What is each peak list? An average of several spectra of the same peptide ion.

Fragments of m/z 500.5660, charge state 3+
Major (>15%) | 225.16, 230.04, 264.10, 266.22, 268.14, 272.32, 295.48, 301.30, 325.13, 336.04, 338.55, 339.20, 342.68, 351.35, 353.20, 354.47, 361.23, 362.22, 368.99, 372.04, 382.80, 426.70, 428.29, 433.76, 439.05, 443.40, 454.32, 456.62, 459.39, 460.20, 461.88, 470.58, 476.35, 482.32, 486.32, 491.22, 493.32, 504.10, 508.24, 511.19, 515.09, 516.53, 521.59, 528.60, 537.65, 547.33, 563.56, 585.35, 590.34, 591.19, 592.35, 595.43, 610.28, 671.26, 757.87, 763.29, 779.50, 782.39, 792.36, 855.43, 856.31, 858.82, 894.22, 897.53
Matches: {"SHQTGVNGENN[+0.9840]SVR": "very likely"}
Explained intensity: 27%
Bond coverage: 8 of 13
Species: Escherichia coli
Peak annotations:
- b(2), 225.16
- a(3), 325.13
- b(3), 353.20
- y(3), 361.23
- b(4), 454.32
- y(4), 476.35
- b(5), 511.19
- y(5), 590.34
- y(5) isotope, 591.19
- b(6), 610.28

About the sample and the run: The material is from Escherichia coli. Fragment ions were generated by HCD. Fragment tolerance: 0.5 m/z.